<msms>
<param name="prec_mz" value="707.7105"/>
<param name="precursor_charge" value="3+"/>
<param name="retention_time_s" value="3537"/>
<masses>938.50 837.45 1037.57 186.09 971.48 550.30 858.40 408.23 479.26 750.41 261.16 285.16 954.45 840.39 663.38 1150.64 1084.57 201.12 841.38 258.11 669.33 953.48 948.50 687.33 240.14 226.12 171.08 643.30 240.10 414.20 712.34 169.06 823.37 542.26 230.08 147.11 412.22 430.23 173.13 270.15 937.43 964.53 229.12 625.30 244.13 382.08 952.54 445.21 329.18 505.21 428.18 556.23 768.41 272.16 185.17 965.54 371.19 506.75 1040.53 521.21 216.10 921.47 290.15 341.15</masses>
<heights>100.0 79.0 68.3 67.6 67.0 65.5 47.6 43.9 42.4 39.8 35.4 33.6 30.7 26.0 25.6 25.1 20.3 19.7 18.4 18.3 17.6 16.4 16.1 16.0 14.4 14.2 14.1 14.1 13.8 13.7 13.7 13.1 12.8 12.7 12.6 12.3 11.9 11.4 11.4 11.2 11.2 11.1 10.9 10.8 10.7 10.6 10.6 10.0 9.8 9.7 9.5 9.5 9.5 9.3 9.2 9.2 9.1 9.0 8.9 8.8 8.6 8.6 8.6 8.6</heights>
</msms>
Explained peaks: y1 = 147.11, b2-17 = 169.06, internal VT-28 = 173.13, b2 = 186.09, internal VT = 201.12, internal SQ = 216.10, internal VE = 229.12, internal EQ-18 = 240.10, y4^2+ = 240.14, y2-17 = 244.13, internal EQ = 258.11, y2 = 261.16, internal SIA = 272.16, b3 = 285.16, internal AAF = 290.15, internal SQI = 329.18, y3 = 408.23, b4 = 414.20, internal TSQI = 430.23, internal QTSQ = 445.21, y4 = 479.26, b5 = 542.26, y5 = 550.30, b6 = 643.30, y6 = 663.38, b7-18 = 712.34, y7 = 750.41, y8 = 837.45, b8-18 = 840.39, b8-17 = 841.38, b8 = 858.40, y9-17 = 921.47, y9 = 938.50, b9-18 = 953.48, b9-17 = 954.45, b9 = 971.48, y10 = 1037.57, b10 = 1084.57, y11 = 1150.64
Best candidate: ANVEQTSQIIVTSSIAAFNK [0.99]
Modifications: none; Calculated mass: 2120.1113 Da; Mass error: -0.8 ppm; Intensity explained: 80%; Bond coverage: 17 of 19; Neutral mass: 2120.110 Da; Order not fixed by the main ion series: A1-N2, S7-Q8

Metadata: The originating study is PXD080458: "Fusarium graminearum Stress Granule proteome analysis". Species of origin: Fusarium graminearum. Stress granule-enriched fraction separated by SDS-PAGE; bands excised and trypsin digested; EASY-nLC-1000 with PepMap C18, 90 min gradient; Q Exactive, positive mode, data-dependent top-10 HCD. Sample conditions: extract: stress granule-enriched fraction. The sample was digested using trypsin. The mass spectrometer was Q Exactive.